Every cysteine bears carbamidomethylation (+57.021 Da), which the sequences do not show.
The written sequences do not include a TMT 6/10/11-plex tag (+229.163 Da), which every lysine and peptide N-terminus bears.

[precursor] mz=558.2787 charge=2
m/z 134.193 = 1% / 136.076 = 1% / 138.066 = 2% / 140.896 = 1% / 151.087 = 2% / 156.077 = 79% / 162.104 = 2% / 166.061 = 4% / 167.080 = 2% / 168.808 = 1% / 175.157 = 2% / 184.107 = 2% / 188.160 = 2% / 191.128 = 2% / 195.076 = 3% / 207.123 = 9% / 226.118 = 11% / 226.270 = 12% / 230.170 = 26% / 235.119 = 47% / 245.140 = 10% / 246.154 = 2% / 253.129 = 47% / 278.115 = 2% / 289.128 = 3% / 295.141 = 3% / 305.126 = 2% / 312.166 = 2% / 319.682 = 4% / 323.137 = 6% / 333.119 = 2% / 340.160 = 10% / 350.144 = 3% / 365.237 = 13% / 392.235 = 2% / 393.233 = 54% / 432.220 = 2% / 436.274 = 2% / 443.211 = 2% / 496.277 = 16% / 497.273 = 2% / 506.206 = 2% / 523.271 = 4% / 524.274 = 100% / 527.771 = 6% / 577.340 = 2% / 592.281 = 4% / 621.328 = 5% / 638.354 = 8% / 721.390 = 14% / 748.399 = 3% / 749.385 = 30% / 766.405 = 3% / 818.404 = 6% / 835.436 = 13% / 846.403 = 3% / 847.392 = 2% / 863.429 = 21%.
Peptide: YMPQNPH
ID confidence: 0.98
Elemental formula: C47[13C]4H75N12[15N]O13S | Calculated mass: 1114.5433 Da | Mass error: -0.4 ppm | Backbone bonds with an ion: 6 of 6 | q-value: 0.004 | Source protein: Histone-binding protein RBBP7 (RBBP7, Q16576) | Position in protein: 131-137 | Taxon: Homo sapiens
Identified fragments:
m/z 134.193 = 1% "unassigned" / 136.076 = 1% "imm. Y" / 138.066 = 2% "y1-H2O" / 140.896 = 1% "unassigned" / 151.087 = 2% "unassigned" / 156.077 = 79% "y1" / 162.104 = 2% "unassigned" / 166.061 = 4% "unassigned" / 167.080 = 2% "unassigned" / 168.808 = 1% "unassigned" / 175.157 = 2% "unassigned" / 184.107 = 2% "unassigned" / 188.160 = 2% "unassigned" / 191.128 = 2% "unassigned" / 195.076 = 3% "unassigned" / 207.123 = 9% "unassigned" / 226.118 = 11% "int PQ" / 226.270 = 12% "unassigned" / 230.170 = 26% "intact tag" / 235.119 = 47% "y2-H2O" / 245.140 = 10% "unassigned" / 246.154 = 2% "unassigned" / 253.129 = 47% "y2" / 278.115 = 2% "unassigned" / 289.128 = 3% "unassigned" / 295.141 = 3% "unassigned" / 305.126 = 2% "unassigned" / 312.166 = 2% "unassigned" / 319.682 = 4% "unassigned" / 323.137 = 6% "unassigned" / 333.119 = 2% "unassigned" / 340.160 = 10% "int PQN" / 350.144 = 3% "y3-NH3" / 365.237 = 13% "a1" / 392.235 = 2% "unassigned" / 393.233 = 54% "b1" / 432.220 = 2% "unassigned" / 436.274 = 2% "unassigned" / 443.211 = 2% "unassigned" / 496.277 = 16% "a2" / 497.273 = 2% "unassigned" / 506.206 = 2% "unassigned" / 523.271 = 4% "unassigned" / 524.274 = 100% "b2" / 527.771 = 6% "unassigned" / 577.340 = 2% "unassigned" / 592.281 = 4% "y5" / 621.328 = 5% "b3" / 638.354 = 8% "unassigned" / 721.390 = 14% "a4" / 748.399 = 3% "unassigned" / 749.385 = 30% "b4" / 766.405 = 3% "unassigned" / 818.404 = 6% "unassigned" / 835.436 = 13% "a5" / 846.403 = 3% "b5-NH3" / 847.392 = 2% "unassigned" / 863.429 = 21% "b5".

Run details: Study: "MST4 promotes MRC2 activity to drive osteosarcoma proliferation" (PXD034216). Taxonomy: Homo sapiens. Experimental condition: strain: SaOS-2; material: osteosarcoma cells; tmt mix: MST4 overexpression and empty vector control, three replicates each. Digestion was done with trypsin. The spectra come from Orbitrap Fusion, and fragmentation was by HCD.